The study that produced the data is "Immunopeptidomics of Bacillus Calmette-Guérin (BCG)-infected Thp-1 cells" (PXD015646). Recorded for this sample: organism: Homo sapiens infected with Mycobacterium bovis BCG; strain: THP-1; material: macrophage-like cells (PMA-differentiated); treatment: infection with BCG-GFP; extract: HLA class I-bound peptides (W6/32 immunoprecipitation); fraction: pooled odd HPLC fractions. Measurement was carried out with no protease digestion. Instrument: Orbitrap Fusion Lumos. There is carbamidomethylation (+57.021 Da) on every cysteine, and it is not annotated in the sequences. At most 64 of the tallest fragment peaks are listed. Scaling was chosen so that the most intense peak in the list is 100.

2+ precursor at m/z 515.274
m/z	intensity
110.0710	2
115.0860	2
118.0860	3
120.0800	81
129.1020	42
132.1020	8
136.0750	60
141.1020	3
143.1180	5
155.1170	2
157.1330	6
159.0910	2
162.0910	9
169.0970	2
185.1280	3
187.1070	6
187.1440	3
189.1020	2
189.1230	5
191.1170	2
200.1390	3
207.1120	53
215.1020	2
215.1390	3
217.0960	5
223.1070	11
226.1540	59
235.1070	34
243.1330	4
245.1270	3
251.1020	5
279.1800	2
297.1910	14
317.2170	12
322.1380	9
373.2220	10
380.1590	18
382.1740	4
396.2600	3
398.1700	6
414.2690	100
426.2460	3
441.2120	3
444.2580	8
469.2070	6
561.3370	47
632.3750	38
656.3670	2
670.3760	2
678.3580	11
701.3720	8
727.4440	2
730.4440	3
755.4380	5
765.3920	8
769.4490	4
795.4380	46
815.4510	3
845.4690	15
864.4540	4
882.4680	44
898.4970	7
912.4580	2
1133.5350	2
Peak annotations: 118.09 -> y1, 120.08 -> immonium F, 136.08 -> immonium Y, 189.12 -> y2, 200.14 -> int. KA, 207.11 -> a2, 217.10 -> b2-H2O, 223.11 -> int. SY-CO, 226.15 -> int. PK, 235.11 -> b2, 245.13 -> int. FP, 251.10 -> int. SY, 297.19 -> int. PKA, 317.22 -> y3, 322.14 -> int. SYA, 373.22 -> int. FPK, 380.16 -> b3-H2O, 382.17 -> int. YAF, 396.26 -> y4-H2O, 398.17 -> b3, 414.27 -> y4, 441.21 -> a4, 444.26 -> int. AFPK, 469.21 -> b4, 561.34 -> y5, 632.38 -> y6, 795.44 -> y7, 864.45 -> y8-H2O, 882.47 -> y8, 912.46 -> b8
Possible sequences:
  FSYAFPKAV (prob. 0.99)
Modifications: none
Monoisotopic mass: 1028.5331 Da
Intensity explained: 79%
Backbone bonds with an ion: 8 of 8
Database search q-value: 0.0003
Residues the ladder does not order: none